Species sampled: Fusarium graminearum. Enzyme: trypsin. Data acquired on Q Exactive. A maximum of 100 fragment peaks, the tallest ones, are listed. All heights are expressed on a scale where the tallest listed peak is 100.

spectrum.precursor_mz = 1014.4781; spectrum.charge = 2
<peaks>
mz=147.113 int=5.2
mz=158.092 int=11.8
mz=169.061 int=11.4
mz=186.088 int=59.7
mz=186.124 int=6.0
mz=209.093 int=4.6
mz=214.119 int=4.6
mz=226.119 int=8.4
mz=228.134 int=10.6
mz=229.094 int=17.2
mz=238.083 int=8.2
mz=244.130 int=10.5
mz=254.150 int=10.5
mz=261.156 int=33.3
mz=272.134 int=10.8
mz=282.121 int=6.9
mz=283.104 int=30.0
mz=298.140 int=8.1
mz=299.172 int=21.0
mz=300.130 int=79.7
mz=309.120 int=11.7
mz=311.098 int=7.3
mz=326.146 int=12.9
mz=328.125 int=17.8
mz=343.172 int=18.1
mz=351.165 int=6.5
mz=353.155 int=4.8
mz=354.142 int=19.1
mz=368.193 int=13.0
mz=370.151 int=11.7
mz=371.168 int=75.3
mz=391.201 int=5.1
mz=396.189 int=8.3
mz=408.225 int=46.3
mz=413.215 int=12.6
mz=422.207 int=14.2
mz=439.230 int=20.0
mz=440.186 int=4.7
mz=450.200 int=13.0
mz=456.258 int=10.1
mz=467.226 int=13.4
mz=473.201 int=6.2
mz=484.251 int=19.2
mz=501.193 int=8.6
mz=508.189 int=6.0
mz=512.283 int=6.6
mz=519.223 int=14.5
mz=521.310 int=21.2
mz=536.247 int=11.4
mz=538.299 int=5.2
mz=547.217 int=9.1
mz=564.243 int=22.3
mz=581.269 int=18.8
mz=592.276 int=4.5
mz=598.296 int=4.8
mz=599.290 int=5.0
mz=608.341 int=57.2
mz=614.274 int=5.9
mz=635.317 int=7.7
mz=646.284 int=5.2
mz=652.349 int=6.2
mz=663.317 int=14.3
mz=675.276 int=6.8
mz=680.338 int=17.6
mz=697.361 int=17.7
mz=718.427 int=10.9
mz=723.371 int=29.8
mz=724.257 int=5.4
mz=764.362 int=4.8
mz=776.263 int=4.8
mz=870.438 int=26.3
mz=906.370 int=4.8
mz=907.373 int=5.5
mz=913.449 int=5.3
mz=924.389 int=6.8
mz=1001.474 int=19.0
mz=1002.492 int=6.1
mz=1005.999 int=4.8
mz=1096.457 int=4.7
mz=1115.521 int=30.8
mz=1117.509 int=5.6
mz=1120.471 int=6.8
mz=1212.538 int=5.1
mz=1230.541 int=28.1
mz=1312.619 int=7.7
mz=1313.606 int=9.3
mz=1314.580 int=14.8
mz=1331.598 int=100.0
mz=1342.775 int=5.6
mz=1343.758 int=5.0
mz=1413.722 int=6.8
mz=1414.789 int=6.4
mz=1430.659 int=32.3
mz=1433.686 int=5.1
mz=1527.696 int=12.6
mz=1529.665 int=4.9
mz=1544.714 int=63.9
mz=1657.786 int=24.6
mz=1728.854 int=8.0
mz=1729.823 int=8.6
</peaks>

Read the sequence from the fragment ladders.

The uncharged mass of the precursor at m/z 1014.4781 (2+) is 2026.942 Da.

y series, read from the C-terminus, beginning at water plus a proton (19.018):
y1 147.113: +128.095 = K
y2 261.156: +114.043 = N
y3 408.225: +147.069 = F
y4 521.310: +113.085 = L/I
y5 608.341: +87.031 = S
y6 723.371: +115.030 = D
y7 870.438: +147.067 = F
y8 1001.474: +131.036 = M
y9 1115.521: +114.047 = N
y10 1230.541: +115.020 = D
y11 1331.598: +101.057 = T
y12 1430.659: +99.061 = V
y13 1544.714: +114.055 = N
y14 1657.786: +113.072 = L/I
Last y -> MH+ (whole peptide): 370.16 = unidentified residues

b ladder, starting at 1.007 for a proton, read from the N-terminus:
b2 186.088: +185.081 = a gap consistent with A + N, or G + Q
b3 300.130: +114.042 = N
b4 371.168: +71.038 = A
b5 484.251: +113.083 = L/I
b6 598.296: +114.045 = N
b7 697.361: +99.065 = V

Sequence with mass gaps: {185.081}NALNVTDNMFDSLFNK. I and L are not distinguished.

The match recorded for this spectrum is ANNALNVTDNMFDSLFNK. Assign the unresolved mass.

AN weighs 185.080, for the gap of 185.081.
Calculated mass 2026.942 Da; observed 2026.942 Da.

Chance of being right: 0.99
Peak identities: 147.113 y1, 261.156 y2, 408.225 y3, 521.310 y4, 608.341 y5, 723.371 y6, 870.438 y7, 1001.474 y8, 1115.521 y9, 1230.541 y10, 1331.598 y11, 1430.659 y12, 1544.714 y13, 1657.786 y14, 186.088 b2, 300.130 b3, 371.168 b4, 484.251 b5, 598.296 b6, 697.361 b7, 244.130 y2-NH3, 391.201 y3-NH3, 1212.538 y10-H2O, 1314.580 y11-NH3, 169.061 b2-NH3, 282.121 b3-H2O, 283.104 b3-NH3, 353.155 b4-H2O, 354.142 b4-NH3, 467.226 b5-NH3, 581.269 b6-NH3, 680.338 b7-NH3, 158.092 a2, 272.134 a3, 343.172 a4, 456.258 a5, 186.124 internal-NV-CO, 214.119 internal-NV, 228.134 internal-LN, 229.094 internal-NN, 299.172 internal-NAL, 413.215 internal-NNAL, 508.189 internal-DNMF